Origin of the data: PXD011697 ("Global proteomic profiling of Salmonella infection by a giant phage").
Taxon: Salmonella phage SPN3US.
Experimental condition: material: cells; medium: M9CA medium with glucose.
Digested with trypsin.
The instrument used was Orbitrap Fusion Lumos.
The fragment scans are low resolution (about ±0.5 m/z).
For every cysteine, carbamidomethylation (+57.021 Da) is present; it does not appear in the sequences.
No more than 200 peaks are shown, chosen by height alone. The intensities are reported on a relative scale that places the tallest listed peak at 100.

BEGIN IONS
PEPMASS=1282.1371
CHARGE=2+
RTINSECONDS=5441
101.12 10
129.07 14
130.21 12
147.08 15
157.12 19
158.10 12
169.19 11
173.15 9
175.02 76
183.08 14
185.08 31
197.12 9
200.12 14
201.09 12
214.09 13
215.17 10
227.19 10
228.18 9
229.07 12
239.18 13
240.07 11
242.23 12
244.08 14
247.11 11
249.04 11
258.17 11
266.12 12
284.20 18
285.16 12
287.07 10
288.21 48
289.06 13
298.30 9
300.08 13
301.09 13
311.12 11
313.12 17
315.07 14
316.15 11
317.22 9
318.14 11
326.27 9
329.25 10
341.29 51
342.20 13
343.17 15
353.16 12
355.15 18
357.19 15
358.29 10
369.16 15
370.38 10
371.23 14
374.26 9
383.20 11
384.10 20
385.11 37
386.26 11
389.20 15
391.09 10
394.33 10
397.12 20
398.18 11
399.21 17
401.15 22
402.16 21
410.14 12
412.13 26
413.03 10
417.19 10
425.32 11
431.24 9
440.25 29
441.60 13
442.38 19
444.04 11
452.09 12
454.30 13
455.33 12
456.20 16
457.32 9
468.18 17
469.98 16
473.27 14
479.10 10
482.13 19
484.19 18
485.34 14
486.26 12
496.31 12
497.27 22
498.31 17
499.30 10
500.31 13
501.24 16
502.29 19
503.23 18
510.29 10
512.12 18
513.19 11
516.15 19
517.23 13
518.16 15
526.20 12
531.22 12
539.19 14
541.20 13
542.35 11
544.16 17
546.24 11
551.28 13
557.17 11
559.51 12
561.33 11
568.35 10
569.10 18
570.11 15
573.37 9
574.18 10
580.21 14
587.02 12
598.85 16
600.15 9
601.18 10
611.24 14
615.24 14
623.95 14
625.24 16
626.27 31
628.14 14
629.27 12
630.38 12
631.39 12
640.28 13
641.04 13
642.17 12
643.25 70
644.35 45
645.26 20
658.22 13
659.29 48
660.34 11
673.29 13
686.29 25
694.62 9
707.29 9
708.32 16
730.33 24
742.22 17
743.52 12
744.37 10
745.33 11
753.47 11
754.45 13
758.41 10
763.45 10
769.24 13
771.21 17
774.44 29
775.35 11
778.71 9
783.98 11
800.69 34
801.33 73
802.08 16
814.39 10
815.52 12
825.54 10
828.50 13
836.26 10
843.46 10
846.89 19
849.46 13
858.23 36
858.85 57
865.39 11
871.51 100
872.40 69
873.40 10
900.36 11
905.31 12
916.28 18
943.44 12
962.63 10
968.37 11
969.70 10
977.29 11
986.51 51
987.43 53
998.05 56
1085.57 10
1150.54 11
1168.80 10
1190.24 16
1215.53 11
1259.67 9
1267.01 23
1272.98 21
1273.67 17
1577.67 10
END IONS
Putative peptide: SPVGVEYDDTERLDDLVSAVN[Deamidated]IR
ID confidence: 0.35
Next best: SPVGVEYDDTERLDDLVSAVNIR at M+1 0.10
Neutral mass: 2562.260 Da
Peak assignments, assuming the first:
ion	m/z
a2 or y1-H2O	157.12
y1	175.02
b2	185.08
b3-H2O	266.12
b3	284.20
y2	288.21
b4	341.29
y3-H2O	385.11
y3-H2O isotope	386.26
b5	440.25
y4	502.29
b6-H2O	551.28
y5	573.37
y14++	801.33
y15++	858.85
y9	987.43
y17++	998.05
y11	1215.53